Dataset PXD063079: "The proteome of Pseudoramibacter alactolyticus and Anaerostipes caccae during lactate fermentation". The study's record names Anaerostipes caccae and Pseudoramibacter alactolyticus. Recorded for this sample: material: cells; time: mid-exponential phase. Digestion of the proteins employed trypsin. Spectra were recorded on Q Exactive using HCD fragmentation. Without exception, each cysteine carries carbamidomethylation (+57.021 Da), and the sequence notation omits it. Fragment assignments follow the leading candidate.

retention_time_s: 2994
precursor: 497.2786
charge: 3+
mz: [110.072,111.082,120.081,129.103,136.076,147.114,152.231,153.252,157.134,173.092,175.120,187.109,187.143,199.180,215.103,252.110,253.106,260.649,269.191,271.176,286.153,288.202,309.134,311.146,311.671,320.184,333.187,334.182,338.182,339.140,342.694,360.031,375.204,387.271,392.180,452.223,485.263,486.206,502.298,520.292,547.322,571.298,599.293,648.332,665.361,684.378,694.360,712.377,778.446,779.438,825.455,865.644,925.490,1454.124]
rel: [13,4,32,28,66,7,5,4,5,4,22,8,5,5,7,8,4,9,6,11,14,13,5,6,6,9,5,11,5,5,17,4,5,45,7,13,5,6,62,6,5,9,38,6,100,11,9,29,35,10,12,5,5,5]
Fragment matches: y1 +R = 175.120, y2 +L = 288.202, y3 +V = 387.271, y4 +D = 502.298, y5 +Y = 665.361, y5++ = 333.187, y6 +L = 778.446, b3 +LSH = 338.182, b4 +N = 452.223, b5 +F = 599.293, b6 +L = 712.377, b7 +L = 825.455, y2-NH3 = 271.176, y5-NH3 = 648.332, b6-H2O = 694.360, a5 = 571.298, a6 = 684.378, DV-CO internal = 187.109, DV internal = 215.103, HN internal = 252.110, SHN internal = 339.140, NFL internal = 375.204, LYD internal = 392.180, SHNF internal = 486.206, immonium H = 110.072, immonium F = 120.081, immonium Y = 136.076
Top candidate: LSHNFLLYDVLR, 0.99
Chemical formula: C70H108N18O18; Theoretical neutral mass: 1488.8089 Da; Protein's organism: Anaerostipes caccae; Residues whose order the peaks leave open: L1-H3